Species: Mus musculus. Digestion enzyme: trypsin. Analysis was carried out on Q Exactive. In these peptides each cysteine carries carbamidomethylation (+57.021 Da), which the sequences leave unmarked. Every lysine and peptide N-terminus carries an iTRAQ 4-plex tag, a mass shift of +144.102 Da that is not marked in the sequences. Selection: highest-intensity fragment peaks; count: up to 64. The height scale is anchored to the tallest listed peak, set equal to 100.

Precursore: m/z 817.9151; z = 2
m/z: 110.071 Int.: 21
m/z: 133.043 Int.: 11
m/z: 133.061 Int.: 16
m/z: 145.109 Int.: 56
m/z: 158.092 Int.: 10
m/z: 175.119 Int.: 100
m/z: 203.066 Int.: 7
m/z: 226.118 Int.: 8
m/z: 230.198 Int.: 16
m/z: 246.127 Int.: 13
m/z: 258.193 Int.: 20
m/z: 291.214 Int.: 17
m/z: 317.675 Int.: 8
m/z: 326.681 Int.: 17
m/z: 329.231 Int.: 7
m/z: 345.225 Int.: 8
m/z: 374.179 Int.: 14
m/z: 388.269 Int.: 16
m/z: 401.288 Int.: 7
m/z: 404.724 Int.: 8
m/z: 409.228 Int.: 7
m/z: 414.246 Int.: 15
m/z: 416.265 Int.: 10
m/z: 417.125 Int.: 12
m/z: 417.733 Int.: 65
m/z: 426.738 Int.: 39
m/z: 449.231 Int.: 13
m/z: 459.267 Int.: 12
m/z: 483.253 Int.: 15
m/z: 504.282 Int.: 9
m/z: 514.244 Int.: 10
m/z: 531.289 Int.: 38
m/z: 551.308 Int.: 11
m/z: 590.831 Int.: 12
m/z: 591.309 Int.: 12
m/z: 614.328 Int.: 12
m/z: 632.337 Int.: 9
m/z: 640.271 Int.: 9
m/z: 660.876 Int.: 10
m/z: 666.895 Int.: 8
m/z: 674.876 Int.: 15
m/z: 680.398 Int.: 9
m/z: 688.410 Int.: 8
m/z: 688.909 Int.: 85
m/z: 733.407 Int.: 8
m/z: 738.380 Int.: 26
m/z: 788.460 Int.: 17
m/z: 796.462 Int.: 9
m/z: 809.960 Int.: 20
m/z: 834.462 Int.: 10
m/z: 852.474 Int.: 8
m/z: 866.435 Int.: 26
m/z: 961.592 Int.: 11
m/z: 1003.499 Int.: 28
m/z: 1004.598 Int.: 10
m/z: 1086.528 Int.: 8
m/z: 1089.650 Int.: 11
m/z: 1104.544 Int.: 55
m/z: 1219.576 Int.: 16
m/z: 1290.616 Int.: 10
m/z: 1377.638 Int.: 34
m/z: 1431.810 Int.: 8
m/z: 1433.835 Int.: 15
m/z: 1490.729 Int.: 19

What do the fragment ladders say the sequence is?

From precursor m/z 817.9151 and charge 2+, the neutral mass comes to 1633.816 Da.

From the C-terminus, the y series, with water plus one proton (19.018) as its origin:
y1 175.119: +156.101 = R
y ion 504.282: +329.163 = unidentified residues
y ion 591.309: +87.027 = S
y ion 738.380: +147.071 = F
y ion 866.435: +128.055 = Q
y ion 1003.499: +137.064 = H
y ion 1104.544: +101.045 = T
y ion 1219.576: +115.032 = D
y ion 1290.616: +71.040 = A
y ion 1377.638: +87.022 = S
Step from the final y ion to the whole peptide (MH+): 257.18 = L/I with the terminal +144.10

In the b series, reading runs from the N-terminus and begins at a proton (1.007):
b1 258.193: +257.186 = L/I with the terminal +144.10
b2 345.225: +87.032 = S
b3 416.265: +71.040 = A
b4 531.289: +115.024 = D
b5 632.337: +101.048 = T

Partial sequence: LSADTHQFS{329.163}R. L stands for leucine or isoleucine, which have the same mass.

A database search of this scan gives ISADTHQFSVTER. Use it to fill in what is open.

VTE accounts for the 329.163 gap (calc. 329.159).
Peptide mass: 1633.818 Da (calculated).

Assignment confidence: high
Matched peaks:
y1	175.119
whole tag	145.109
y9	1104.544
b4	531.289
y12	1377.638
y8	1003.499
y6	738.380
y7	866.435
Imm-H	110.071
b1	258.193
a3	388.269
y10	1219.576
a1	230.198
b7 2+	449.231
y5	591.309
b5-H2O	614.328
b3	416.265
y1-NH3	158.092
y11	1290.616
int. THQF	514.244
y4	504.282
b5	632.337
b2	345.225
y9-H2O	1086.528